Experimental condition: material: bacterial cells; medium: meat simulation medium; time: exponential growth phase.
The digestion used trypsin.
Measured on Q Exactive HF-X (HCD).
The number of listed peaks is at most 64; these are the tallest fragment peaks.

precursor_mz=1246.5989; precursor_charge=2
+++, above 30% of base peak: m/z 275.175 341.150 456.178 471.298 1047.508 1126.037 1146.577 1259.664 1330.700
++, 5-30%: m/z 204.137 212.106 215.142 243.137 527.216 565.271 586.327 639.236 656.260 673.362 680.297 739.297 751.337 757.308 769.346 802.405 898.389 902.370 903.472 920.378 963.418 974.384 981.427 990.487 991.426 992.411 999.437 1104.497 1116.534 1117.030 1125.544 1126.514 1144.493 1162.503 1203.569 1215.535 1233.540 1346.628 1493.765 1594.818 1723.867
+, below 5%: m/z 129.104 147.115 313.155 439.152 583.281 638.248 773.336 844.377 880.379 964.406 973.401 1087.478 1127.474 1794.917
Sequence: ELPNEDAETYAIVGSTESDPVAGK, 0.99
Chemical formula: C106H166N26O43
Theoretical neutral mass: 2491.1602 Da
Matched intensity: 83%
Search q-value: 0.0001
Protein match: Transcription elongation factor GreA (greA, A0A9Q3SW49)
Protein's organism: Leuconostoc gasicomitatum
Neutral mass: 2491.183 Da
Order not fixed by the main ion series: E1-L2, P3-E5, D6-A7, S15-T16, P20-V21
Interpreted peaks: y5 = 471.298 | y11 = 1047.508 | y12 = 1146.577 | int(PNED) = 456.178 | y22 2+ M+1 = 1126.037 | int(PNE) = 341.150 | y3 = 275.175 | y14 = 1330.700 | y13 = 1259.664 | int(PNEDAE) = 656.260 | y22 2+ = 1125.544 | y2 = 204.137 | int(PN) = 212.106 | y15 = 1493.765 | int(PNEDA) = 527.216 | y10 = 990.487 | y16 = 1594.818 | y7 = 673.362 | b11 = 1233.540 | y22-NH3 2+ = 1117.030 | y6 = 586.327 | b6-H2O = 680.297 | y8 = 802.405 | a2 = 215.142 | b7-H2O = 751.337 | b5-H2O = 565.271 | b7 = 769.346 | b9-H2O = 981.427 | b9 = 999.437 | b8 = 898.389 | b12 = 1346.628 | b10-H2O = 1144.493 | b11-H2O = 1215.535 | y22-H2O 2+ = 1116.534 | b10 = 1162.503 | y17 = 1723.867 | b2 = 243.137 | b5 = 583.281 | y1-H2O = 129.104 | b8-H2O = 880.379 | y1 = 147.115